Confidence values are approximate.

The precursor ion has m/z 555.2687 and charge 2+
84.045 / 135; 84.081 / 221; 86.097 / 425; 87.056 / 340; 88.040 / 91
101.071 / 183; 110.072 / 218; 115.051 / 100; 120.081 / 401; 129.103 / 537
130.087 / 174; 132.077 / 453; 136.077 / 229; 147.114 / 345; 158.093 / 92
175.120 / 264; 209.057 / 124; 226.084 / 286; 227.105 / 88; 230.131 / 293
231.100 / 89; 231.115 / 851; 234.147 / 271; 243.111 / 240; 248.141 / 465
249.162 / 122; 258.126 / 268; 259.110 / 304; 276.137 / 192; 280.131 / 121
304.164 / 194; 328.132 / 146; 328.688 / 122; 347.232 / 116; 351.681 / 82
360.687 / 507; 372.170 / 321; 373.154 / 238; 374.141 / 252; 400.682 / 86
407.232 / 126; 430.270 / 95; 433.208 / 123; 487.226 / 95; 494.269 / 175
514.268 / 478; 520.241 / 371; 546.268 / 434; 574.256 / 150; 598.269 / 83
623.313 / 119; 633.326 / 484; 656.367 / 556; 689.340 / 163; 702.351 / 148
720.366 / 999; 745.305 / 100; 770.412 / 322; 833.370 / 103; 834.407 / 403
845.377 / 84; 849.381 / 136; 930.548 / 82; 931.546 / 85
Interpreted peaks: {"84.05": "immonium E-H2O", "84.08": "immonium K-NH3", "86.10": "immonium L/I", "87.06": "immonium N", "101.07": "a1", "120.08": "immonium F", "129.10": "y1-H2O", "130.09": "y1-NH3", "147.11": "y1", "227.11": "internal PE", "234.15": "y2", "248.14": "a2", "258.13": "b2-H2O", "259.11": "b2-NH3", "276.14": "b2", "328.69": "y6-CH4SO++", "347.23": "y3", "351.68": "y6-H2O++", "360.69": "y6++", "372.17": "b3-H2O", "373.15": "b3-NH3", "374.14": "internal PEM(ox)", "430.27": "y4-CH4SO", "487.23": "internal PEM(ox)L", "494.27": "y4", "546.27": "parent-H2O++", "574.26": "internal PEM(ox)LS", "598.27": "b5-H2O", "623.31": "y5", "656.37": "y6-CH4SO", "702.35": "y6-H2O", "720.37": "y6", "745.31": "b6-H2O", "770.41": "y7-CH4SO", "834.41": "y7"}
Leading candidate: QFNPEM(ox)LSK
Probability correct: 0.99
Next best: none in contention
Chemical formula: C48H76N12O16S
Mass error: +0.5 ppm
Explained intensity: 61%
Bonds covered: 7 of 8
Observed mass: 1108.523 Da

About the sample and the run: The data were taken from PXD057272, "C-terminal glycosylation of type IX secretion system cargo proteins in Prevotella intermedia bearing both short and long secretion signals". Sample from Prevotella intermedia ATCC 25611 = DSM 20706. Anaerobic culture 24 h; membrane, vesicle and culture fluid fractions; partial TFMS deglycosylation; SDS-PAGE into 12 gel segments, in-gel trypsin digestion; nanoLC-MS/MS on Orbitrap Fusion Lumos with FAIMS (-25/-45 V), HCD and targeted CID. Sample details: strain: ATCC 25611; medium: brain-heart infusion and tryptic soy broth with hemin, vitamin K and cysteine; time: 24 h growth. The sample was digested using trypsin. The data come from Orbitrap Fusion Lumos.